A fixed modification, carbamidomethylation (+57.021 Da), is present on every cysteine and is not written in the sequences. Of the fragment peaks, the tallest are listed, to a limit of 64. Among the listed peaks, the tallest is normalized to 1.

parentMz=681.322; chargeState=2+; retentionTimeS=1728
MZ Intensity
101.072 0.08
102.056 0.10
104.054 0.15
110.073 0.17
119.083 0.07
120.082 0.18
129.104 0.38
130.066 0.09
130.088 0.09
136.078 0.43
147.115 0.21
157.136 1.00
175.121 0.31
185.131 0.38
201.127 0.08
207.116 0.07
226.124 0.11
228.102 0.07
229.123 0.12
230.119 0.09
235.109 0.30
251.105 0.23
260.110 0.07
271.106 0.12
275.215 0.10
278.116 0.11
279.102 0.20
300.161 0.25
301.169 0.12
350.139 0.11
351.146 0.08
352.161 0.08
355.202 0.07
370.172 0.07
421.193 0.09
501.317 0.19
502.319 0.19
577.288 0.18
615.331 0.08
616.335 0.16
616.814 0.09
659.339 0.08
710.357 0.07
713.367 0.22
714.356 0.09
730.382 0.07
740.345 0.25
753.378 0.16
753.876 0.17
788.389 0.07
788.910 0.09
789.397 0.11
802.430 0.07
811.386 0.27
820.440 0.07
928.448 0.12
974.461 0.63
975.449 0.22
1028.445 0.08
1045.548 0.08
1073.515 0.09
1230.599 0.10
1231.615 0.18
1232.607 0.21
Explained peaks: y1 = 175.121, y3 = 421.193, y5 = 577.288, y6 = 740.345, y7 = 811.386, y8 = 974.461, y9 = 1073.515, b4-H2O = 271.106, b5-H2O = 370.172, imm(M) = 104.054, imm(Y) = 136.078
Call: GSGSVYAYGVMDR 99%
Mods: none | Molecular formula: C58H88N16O20S | Calculated mass: 1360.6082 Da | Explained intensity: 24% | Backbone bonds with an ion: 7 of 12 | Source protein: Proteasome subunit beta type-5 (PSMB5, P28074) | Position in protein: 188-200 | Taxon: Homo sapiens | Precursor neutral mass: 1360.629 Da | Specificity: one end was not made by the enzyme | Order taken from the database: G1-S4, G9-V10, M11-D12

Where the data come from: The sample was taken from Homo sapiens. Digestion: trypsin. Fragmentation was carried out by HCD, with Q Exactive as the instrument.